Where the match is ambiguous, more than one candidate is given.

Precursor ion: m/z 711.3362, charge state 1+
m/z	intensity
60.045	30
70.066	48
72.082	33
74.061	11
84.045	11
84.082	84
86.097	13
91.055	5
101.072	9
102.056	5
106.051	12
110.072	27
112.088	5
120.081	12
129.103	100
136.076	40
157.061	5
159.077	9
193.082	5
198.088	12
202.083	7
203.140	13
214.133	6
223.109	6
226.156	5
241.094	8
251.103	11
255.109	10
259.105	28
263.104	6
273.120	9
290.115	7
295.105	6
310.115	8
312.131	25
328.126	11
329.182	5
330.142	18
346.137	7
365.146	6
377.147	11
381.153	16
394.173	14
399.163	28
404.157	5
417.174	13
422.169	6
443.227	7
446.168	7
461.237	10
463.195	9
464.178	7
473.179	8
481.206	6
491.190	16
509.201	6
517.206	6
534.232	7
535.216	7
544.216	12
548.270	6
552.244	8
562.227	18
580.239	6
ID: YSGGGSAL
How sure: 99%
Formula: C30H46N8O12
Theoretical neutral mass: 710.3235 Da
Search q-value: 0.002
Protein match: Polypeptide N-acetylgalactosaminyltransferase 2 (GALNT2, Q10471)
Neutral mass: 710.329 Da
Assigned peaks:
immonium S	60.045
immonium L/I	86.097
immonium Y	136.076
y2	203.140
a2	223.109
b2	251.103
y4-H2O	329.182
b4	365.146
a5	394.173
b5-H2O	404.157
b5	422.169
y6-H2O	443.227
y6	461.237
a6	481.206
b6-H2O	491.190
b6	509.201
y7	548.270
a7	552.244
b7-H2O	562.227
b7	580.239

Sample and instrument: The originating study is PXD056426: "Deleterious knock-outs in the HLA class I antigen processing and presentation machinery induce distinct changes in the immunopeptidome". Taxon: Homo sapiens. Conditions of this sample: strain: HAP1; material: cultured cells; extract: HLA class I immunopeptides (W6/32 immunoprecipitation). Protease treatment was omitted before the peptides were measured. Fragmentation was carried out by HCD, with Q Exactive HF as the instrument.